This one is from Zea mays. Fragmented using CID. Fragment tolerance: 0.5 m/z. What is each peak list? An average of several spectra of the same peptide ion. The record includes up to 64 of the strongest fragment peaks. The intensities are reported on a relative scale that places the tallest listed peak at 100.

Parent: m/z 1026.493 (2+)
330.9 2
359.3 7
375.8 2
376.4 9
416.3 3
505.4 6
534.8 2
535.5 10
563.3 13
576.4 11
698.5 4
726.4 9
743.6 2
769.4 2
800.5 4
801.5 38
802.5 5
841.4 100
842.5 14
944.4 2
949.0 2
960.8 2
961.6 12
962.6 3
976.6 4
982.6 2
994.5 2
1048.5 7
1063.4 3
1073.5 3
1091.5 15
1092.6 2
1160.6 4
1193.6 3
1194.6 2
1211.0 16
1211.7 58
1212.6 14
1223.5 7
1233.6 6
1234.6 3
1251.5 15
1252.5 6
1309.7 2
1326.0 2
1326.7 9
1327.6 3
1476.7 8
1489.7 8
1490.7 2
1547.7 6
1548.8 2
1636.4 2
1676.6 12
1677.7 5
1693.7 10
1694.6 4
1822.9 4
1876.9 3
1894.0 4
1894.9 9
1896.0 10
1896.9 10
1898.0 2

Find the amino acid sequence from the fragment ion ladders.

Precursor m/z 1026.493, charge 2+, neutral mass 2050.971 Da.

The y series goes from the C-terminus, and its starting value is water plus a proton (19.018):
y1 376.4: +357.4 = K(+229.16)
y2 505.4: +129.0 = E
y3 576.4: +71.0 = A
y5 801.5: +225.1 = a gap that fits P + Q (order open)
y? 961.6: +160.1 = a gap that fits C + G (order open)
y? 1048.5: +86.9 = S
y? 1211.7: +163.2 = Y
y? 1326.7: +115.0 = D
y? 1489.7: +163.0 = Y
y? 1693.7: +204.0 = a gap that fits C + T, or F + G, or G + M(+15.99) (order open)
Remaining mass between the last y ion and MH+: 358.3 = E with the terminal +229.16

b ions read from the N-terminal end; the starting point is a proton (1.007):
b? 416.3: +415.3 = a gap that fits W, or A + D, or E + G, or S + V, after taking off the terminal +229.16 (order open)
b? 563.3: +147.0 = F
b? 726.4: +163.1 = Y
b? 841.4: +115.0 = D
b? 1091.5: +250.1 = a gap that fits C + F, or C + M(+15.99), or H + L/I, or S + Y (order open)
b? 1251.5: +160.0 = a gap that fits C + G (order open)
b? 1476.7: +225.2 = a gap that fits P + Q (order open)
b? 1547.7: +71.0 = A
b? 1676.6: +128.9 = E
What is left from the last b ion to MH+ less water: 357.4 = K(+229.16)

From b 416.3, y 1693.7 and the neutral mass: 57.0 = G

These singly charged ions give only part of the sequence: (tmt)-EGFYDYS[160.0][225.2]AEK(tmt).

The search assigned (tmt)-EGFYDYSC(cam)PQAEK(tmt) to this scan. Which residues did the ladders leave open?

160.0 = C(cam) (calculated 160.031)
225.2 = PQ (calculated 225.111)
Its calculated mass is 2050.971 Da, and the precursor gives 2050.971.

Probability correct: 0.99
What each peak is: [(376.4, "y1"), (416.3, "b2"), (505.4, "y2"), (535.5, "a3"), (563.3, "b3"), (576.4, "y3"), (698.5, "a4"), (726.4, "b4"), (801.5, "y5"), (802.5, "y5 M+1"), (841.4, "b5"), (842.5, "b5 M+1"), (944.4, "y6-NH3"), (961.6, "y6"), (962.6, "y6 M+1"), (976.6, "a6"), (1048.5, "y7"), (1073.5, "b7-H2O"), (1091.5, "b7"), (1092.6, "b7 M+1"), (1193.6, "y8-H2O"), (1211.7, "y8"), (1212.6, "y8 M+1"), (1223.5, "a8"), (1233.6, "b8-H2O"), (1234.6, "b8-H2O M+1"), (1251.5, "b8"), (1252.5, "b8 M+1"), (1309.7, "y9-NH3"), (1326.7, "y9"), (1327.6, "y9 M+1"), (1476.7, "b10"), (1489.7, "y10"), (1490.7, "y10 M+1"), (1547.7, "b11"), (1548.8, "b11 M+1"), (1676.6, "b12"), (1677.7, "b12 M+1"), (1693.7, "y12"), (1694.6, "y12 M+1")]